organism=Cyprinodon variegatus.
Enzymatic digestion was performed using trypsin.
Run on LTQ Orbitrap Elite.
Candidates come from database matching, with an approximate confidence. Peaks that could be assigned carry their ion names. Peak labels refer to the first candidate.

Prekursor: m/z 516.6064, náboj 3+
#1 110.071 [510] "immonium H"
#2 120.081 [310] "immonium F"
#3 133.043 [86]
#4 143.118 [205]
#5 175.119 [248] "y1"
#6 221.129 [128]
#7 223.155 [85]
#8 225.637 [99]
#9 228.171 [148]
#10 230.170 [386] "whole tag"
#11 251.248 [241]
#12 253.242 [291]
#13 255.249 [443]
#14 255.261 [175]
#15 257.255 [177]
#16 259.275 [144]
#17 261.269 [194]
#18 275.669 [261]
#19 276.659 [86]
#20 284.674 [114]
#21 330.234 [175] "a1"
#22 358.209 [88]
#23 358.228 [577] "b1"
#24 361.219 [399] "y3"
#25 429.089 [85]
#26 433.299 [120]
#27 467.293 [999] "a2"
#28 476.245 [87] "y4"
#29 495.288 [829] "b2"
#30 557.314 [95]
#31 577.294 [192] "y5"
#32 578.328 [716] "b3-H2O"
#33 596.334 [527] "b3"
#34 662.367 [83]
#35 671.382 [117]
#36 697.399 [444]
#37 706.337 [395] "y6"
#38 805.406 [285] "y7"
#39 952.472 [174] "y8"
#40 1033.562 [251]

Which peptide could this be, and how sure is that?
[+229.1629]-QHTFVETDSVR
Match confidence: secure, 99%

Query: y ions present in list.
y1, y3, y4, y5, y6, y7 and y8.

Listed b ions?
b1, b2 and b3.

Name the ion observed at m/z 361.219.
The ion at m/z 361.219 is y3, corresponding to the last 3 residues (SVR), charge 1+.

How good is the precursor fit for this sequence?
The deviation from the calculated m/z of 516.6054 is +2.0 ppm.